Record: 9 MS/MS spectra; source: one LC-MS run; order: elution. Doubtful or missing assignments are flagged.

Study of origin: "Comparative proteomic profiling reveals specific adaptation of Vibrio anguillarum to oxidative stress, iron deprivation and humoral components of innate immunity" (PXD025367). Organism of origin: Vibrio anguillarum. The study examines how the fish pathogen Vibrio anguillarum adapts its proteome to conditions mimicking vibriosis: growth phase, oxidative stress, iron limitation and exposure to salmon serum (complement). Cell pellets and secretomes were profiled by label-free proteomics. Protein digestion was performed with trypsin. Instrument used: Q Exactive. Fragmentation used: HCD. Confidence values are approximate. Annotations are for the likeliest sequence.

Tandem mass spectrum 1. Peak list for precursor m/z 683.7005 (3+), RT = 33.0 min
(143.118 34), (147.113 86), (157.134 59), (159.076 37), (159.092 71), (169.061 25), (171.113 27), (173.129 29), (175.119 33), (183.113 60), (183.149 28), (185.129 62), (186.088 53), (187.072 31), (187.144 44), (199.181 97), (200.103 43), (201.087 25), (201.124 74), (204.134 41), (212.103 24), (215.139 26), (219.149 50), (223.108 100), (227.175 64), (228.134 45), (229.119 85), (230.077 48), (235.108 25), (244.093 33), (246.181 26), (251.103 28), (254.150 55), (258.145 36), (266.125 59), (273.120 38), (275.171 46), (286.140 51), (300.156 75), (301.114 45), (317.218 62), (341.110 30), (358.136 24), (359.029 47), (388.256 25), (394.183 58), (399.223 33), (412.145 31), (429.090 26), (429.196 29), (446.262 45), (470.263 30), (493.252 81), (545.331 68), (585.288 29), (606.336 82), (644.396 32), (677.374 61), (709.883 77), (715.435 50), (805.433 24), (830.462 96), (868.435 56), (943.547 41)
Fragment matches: y8 = 830.462 | y1 = 147.113 | b6 = 606.336 | b5 = 493.252 | internal-DAL = 300.156 | y5 = 545.331 | y3 = 317.218 | b7 = 677.374 | b3 = 266.125 | b4 = 394.183 | internal-DAV = 286.140 | y7 = 715.435 | internal-GGD = 230.077 | y4 = 446.262 | internal-GGDA = 301.114 | y9 = 943.547 | internal-GDA = 244.093 | internal-LDAV = 399.223 | y6 = 644.396 | y2 = 246.181 | b8 = 805.433 | internal-QGGD = 358.136
Peptide candidates:
#1 AGHQVLAQGGDALDAVVEAVK via the M+1 peak: secure
Theoretical neutral mass: 2047.0698 Da
Backbone bonds with an ion: 15 of 20
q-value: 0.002
Precursor neutral mass: 2048.080 Da (M+1 peak)

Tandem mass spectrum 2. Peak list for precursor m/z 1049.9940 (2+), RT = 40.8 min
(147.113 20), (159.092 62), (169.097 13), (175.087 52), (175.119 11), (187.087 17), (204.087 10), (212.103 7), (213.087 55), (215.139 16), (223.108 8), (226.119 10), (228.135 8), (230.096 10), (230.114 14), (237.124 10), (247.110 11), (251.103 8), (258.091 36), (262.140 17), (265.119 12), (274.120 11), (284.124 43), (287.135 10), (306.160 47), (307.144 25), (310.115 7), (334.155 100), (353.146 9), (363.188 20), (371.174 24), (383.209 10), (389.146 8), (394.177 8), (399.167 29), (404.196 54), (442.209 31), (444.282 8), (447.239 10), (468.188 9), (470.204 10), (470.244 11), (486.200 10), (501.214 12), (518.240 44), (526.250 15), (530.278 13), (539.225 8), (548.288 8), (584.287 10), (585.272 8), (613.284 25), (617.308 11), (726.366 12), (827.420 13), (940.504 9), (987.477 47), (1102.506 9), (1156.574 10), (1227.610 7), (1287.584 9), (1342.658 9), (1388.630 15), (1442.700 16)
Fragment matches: Imm-W = 159.092 | b3 = 284.124 | a4 = 442.209 | internal-PDW = 399.167 | y5 = 613.284 | y1 = 147.113 | y3 = 363.188 | y2 = 262.140 | y4 = 526.250 | b2 = 169.097 | y7 = 827.420 | y6 = 726.366 | b4 = 470.204 | y10 = 1156.574 | internal-PDWS = 486.200 | y8 = 940.504 | b5-H2O = 539.225 | internal-DWS = 389.146 | y11 = 1227.610
Peptide candidates:
#1 APDWSVTN(+0.98)ATDLTLSYTDK: uncertain
#2 APDWSVTNATDLTLSYTDK via the M+1 peak: outside chance
The 1 Da shift has two readings: isotope or deamidation.
Precursor neutral mass: 2097.973 Da

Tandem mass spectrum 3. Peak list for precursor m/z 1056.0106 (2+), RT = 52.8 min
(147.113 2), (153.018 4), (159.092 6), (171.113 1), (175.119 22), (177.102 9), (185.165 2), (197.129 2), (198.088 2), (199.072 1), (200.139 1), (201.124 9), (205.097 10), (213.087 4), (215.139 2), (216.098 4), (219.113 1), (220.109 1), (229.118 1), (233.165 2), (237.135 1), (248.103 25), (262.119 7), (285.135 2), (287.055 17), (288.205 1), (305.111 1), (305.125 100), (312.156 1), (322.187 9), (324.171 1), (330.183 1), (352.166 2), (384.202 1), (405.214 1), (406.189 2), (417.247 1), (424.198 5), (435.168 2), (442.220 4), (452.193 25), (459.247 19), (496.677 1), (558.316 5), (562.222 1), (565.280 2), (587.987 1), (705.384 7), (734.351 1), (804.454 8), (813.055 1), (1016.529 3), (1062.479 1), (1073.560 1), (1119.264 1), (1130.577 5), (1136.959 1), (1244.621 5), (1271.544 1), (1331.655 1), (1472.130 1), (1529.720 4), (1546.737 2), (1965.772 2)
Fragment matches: b3 = 305.125 | b2 = 248.103 | b4 = 452.193 | y1 = 175.119 | y3 = 459.247 | internal-FG = 205.097 | y2 = 322.187 | internal-FG-CO = 177.102 | internal-IS = 201.124 | y6 = 804.454 | y5 = 705.384 | y10 = 1130.577 | a4 = 424.198 | y4 = 558.316 | y11 = 1244.621 | internal-SQ = 216.098 | y3-NH3 = 442.220 | y14-NH3 = 1529.720 | internal-PD = 213.087 | y8 = 1016.529 | internal-FGF = 352.166 | y14 = 1546.737 | b5 = 565.280 | internal-HF = 285.135 | internal-SQ-H2O = 198.088 | y12 = 1331.655 | y9 = 1073.560 | internal-PDV = 312.156 | internal-GFIS = 405.214 | a2 = 220.109 | internal-VH = 237.135 | internal-FVH = 384.202
Peptide candidates:
#1 (+43.01)-GFGFISQSNGGPDVFVHFR: probable
Theoretical neutral mass: 2110.0021 Da
Mass error: +2.2 ppm
Backbone bonds with an ion: 15 of 18
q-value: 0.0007
Precursor neutral mass: 2110.007 Da

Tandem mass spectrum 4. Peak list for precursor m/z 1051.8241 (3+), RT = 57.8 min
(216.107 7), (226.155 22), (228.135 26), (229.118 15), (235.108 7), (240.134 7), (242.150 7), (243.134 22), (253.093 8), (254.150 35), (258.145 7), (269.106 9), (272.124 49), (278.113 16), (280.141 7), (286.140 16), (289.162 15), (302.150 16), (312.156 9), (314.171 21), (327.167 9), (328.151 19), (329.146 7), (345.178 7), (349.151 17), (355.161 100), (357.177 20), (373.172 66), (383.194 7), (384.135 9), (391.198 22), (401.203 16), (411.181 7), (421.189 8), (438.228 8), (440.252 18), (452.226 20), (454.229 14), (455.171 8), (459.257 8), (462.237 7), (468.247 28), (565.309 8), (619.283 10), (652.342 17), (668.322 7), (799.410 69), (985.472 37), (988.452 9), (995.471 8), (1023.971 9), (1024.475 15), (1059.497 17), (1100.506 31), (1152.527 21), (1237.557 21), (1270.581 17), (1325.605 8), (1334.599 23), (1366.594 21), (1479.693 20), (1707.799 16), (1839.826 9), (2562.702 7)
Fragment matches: b4-H2O = 355.161 | y6 = 799.410 | b4 = 373.172 | b3 = 272.124 | y8 = 985.472 | y9 = 1100.506 | b5-H2O = 468.247 | internal-IE = 243.134 | internal-LYN = 391.198 | internal-IEA = 314.171 | y19 2+ = 1152.527 | y10 = 1237.557 | y11 = 1366.594 | y12 = 1479.693 | y3 = 452.226 | y18 2+ = 1059.497 | y5 = 652.342 | internal-GTIE = 401.203 | y14 = 1707.799 | internal-YN = 278.113 | internal-DL = 229.118 | y17 2+ isotope = 1024.475 | y2 = 289.162 | y10 2+ = 619.283 | internal-HMD = 384.135 | internal-HM = 269.106 | y16 2+ = 988.452 | y17 2+ = 1023.971 | internal-HD = 253.093 | y4 = 565.309 | internal-AHMD = 455.171 | internal-AYW = 421.189 | internal-AY = 235.108 | internal-AAHM = 411.181 | internal-VGT = 258.145 | internal-AAH = 280.141 | internal-VGT-H2O = 240.134 | b7-H2O = 668.322 | a4 = 345.178
Peptide candidates:
#1 DVGTIEAYWAAHMDLLEHDADFSLYNR via the M+1 peak: secure
Theoretical neutral mass: 3151.4345 Da
Backbone bonds with an ion: 17 of 26
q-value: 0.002
Precursor neutral mass: 3152.450 Da (M+1 peak)

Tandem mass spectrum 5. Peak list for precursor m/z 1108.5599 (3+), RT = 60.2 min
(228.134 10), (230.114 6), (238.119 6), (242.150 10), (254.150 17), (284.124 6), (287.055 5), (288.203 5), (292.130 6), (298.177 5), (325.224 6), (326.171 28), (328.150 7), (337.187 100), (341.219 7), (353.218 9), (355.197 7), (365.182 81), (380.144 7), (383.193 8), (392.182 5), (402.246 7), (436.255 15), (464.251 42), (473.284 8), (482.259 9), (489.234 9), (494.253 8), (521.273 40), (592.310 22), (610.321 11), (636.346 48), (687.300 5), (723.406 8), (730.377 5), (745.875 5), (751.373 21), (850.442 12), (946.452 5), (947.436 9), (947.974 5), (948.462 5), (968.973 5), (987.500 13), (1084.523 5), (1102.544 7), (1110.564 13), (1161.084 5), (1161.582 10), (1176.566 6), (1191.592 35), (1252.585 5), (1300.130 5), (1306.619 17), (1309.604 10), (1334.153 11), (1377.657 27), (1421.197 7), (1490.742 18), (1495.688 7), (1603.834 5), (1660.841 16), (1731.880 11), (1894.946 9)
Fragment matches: b4-H2O = 365.182 | y5 = 636.346 | b5-H2O = 464.251 | b6-H2O = 521.273 | y10 = 1191.592 | internal-PEV = 326.171 | y12 = 1377.657 | b7-H2O = 592.310 | y6 = 751.373 | y13 = 1490.742 | y11 = 1306.619 | internal-PGV = 254.150 | y15 = 1660.841 | y8 = 987.500 | y20 2+ = 1110.564 | y7 = 850.442 | b7 = 610.321 | y16 = 1731.880 | y21 2+ isotope = 1161.582 | internal-GAI = 242.150 | internal-NI = 228.134 | y17 = 1894.946 | internal-PGVV = 353.218 | b5 = 482.259 | internal-PEVY = 489.234 | y4 = 473.284 | y8 2+ = 494.253 | b4 = 383.193 | b8 = 723.406 | internal-VGAI = 341.219 | internal-YDT = 380.144 | a4 = 355.197 | internal-TPE = 328.150 | y3 = 402.246 | b11 = 1102.544 | b3 = 284.124 | internal-YAG = 292.130 | y2 = 288.203 | y23 2+ = 1300.130 | y13 2+ = 745.875 | b11-H2O = 1084.523 | y17 2+ = 947.974 | y14 = 1603.834 | internal-IYD = 392.182 | y21 2+ = 1161.084
Peptide candidates:
#1 EPGVVGAIYDTPEVYAGIIADGFHVDYANIR via the M+2 peak: secure
Theoretical neutral mass: 3320.6354 Da
Backbone bonds with an ion: 22 of 30
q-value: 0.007
Precursor neutral mass: 3322.658 Da (M+2 peak)

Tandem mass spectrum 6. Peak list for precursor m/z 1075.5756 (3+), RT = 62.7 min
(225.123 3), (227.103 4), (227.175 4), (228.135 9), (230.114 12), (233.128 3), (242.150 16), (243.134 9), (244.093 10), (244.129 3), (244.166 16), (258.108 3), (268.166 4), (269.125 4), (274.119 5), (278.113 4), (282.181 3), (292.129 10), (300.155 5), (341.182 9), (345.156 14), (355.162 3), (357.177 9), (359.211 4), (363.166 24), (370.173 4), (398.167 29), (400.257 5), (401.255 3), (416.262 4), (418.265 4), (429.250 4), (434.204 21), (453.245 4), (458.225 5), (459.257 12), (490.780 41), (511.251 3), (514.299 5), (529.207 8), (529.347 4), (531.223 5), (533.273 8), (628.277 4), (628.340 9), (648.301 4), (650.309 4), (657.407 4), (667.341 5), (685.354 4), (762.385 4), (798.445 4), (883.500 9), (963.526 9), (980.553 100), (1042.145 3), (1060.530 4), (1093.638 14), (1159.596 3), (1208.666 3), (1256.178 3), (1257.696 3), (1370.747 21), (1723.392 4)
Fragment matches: y8 = 980.553 | y8 2+ = 490.780 | internal-PNGE = 398.167 | y12 = 1370.747 | internal-QL = 242.150 | y9 = 1093.638 | internal-EQ-CO = 230.114 | y7 = 883.500 | y8-NH3 = 963.526 | internal-IN = 228.135 | b2 = 243.134 | internal-PNGEM = 529.207 | b3 = 300.155 | b7-H2O = 667.341 | y3 = 416.262 | internal-PE = 227.103 | internal-NGTP = 370.173 | internal-PNG = 269.125 | internal-LL = 227.175 | internal-PAIF = 429.250 | internal-PNGEMV = 628.277 | b7 = 685.354 | internal-GGY = 278.113 | y5 = 657.407 | y4 = 529.347 | internal-EQ = 258.108 | internal-PAI = 282.181 | b2-H2O = 225.123 | internal-PEQ = 355.162 | b12-H2O = 1208.666
Peptide candidates:
#1 ELGINGTPAIFLPNGEMVGGYLPPEQLLQR via the M+1 peak: favoured
#2 ELGINGTPAIFLPN(+0.98)GEMVGGYLPPEQLLQR: outside chance
The 1 Da shift has two readings: isotope or deamidation.
Precursor neutral mass: 3223.705 Da (M+1 peak)

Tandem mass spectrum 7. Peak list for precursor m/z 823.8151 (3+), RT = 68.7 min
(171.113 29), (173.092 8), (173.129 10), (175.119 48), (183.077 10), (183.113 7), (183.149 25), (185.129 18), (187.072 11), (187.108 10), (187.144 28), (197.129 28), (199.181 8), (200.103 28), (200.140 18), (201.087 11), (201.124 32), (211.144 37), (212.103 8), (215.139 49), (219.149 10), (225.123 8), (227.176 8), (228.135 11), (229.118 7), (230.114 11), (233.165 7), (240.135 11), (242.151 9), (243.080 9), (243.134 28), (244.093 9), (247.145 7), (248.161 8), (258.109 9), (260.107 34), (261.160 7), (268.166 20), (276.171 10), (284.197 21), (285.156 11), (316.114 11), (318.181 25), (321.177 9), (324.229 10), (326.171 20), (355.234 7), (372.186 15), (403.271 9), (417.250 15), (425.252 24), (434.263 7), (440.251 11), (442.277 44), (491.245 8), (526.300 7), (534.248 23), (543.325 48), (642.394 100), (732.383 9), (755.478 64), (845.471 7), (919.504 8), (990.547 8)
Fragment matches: y6 = 642.394 | y7 = 755.478 | y5 = 543.325 | y1 = 175.119 | y4 = 442.277 | b2 = 171.113 | internal-GLF = 318.181 | y4-NH3 = 425.252 | b3 = 284.197 | internal-PGL = 268.166 | internal-GLFV = 417.250 | internal-LSGN = 372.186 | internal-GNL = 285.156 | y5-NH3 = 526.300
Peptide candidates:
#1 IGLFVQDEITLLSGNLIVTPGLR via the M+1 peak: probable
Theoretical neutral mass: 2467.4050 Da
Backbone bonds with an ion: 7 of 22
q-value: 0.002
Precursor neutral mass: 2468.423 Da (M+1 peak)

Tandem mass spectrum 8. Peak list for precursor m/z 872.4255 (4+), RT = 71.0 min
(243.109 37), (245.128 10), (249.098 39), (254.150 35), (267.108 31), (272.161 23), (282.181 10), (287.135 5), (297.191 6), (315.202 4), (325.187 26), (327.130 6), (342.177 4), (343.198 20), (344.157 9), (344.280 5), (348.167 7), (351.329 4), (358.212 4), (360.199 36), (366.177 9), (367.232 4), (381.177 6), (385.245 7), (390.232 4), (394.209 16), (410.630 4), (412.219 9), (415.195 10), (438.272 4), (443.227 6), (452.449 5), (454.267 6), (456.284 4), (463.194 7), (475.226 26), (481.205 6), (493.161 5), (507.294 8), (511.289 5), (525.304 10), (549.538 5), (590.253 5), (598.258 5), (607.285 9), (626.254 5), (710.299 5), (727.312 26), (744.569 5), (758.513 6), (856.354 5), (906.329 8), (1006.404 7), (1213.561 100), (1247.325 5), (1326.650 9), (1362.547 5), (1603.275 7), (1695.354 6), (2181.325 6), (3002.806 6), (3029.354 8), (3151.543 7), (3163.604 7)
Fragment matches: y10 = 1213.561 | b2-H2O = 249.098 | y6 3+ = 243.109 | y3 = 360.199 | internal-VAT-H2O = 254.150 | b2 = 267.108 | y4 = 475.226 | y6 = 727.312 | internal-VAT = 272.161 | internal-SIAA = 343.198 | internal-ATNQ = 415.195 | internal-PF = 245.128 | internal-TNQ = 344.157 | y10 2+ = 607.285 | b3 = 366.177 | y11 = 1326.650 | b7 = 906.329 | internal-ASLI = 385.245 | b3-H2O = 348.167 | b4-H2O = 463.194 | b4 = 481.205 | internal-TNQV = 443.227 | internal-ATN = 287.135 | y5 = 590.253 | b5-H2O = 626.254 | y7 = 856.354 | b12 2+ = 710.299 | internal-NQV = 342.177 | internal-IPF = 358.212
Peptide candidates:
#1 EHVDYM(+15.99)DVATNQVVSIAASLIPFLEHDDANR via the M+1 peak: probable
Theoretical neutral mass: 3484.6569 Da
Backbone bonds with an ion: 12 of 30
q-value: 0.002
Precursor neutral mass: 3485.673 Da (M+1 peak)

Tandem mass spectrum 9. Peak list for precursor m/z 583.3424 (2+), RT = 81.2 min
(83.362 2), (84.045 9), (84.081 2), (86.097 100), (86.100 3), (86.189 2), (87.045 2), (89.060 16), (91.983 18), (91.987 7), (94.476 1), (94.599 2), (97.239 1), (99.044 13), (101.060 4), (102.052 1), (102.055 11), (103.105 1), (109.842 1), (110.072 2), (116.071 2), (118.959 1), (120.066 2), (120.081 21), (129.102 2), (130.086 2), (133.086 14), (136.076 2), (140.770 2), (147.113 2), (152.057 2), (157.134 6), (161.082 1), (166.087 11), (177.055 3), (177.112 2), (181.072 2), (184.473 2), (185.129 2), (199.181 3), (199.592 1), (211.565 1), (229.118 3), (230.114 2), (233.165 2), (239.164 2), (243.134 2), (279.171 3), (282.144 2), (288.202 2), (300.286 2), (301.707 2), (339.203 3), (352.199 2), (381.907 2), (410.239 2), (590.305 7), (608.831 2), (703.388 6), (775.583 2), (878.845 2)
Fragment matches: Imm-L/I = 86.097 | Imm-F = 120.081 | y1 = 166.087 | Imm-Q-NH3 = 84.045 | b5 = 590.305 | internal-AL-CO = 157.134 | b6 = 703.388 | internal-PLQ = 339.203 | y2 = 279.171 | internal-AL = 185.129 | b6 2+ = 352.199 | internal-PLQA = 410.239 | b1 = 181.072 | Imm-H = 110.072
Peptide candidates:
#1 (+43.01)-HPLQALLALF: uncertain
Precursor neutral mass: 1164.670 Da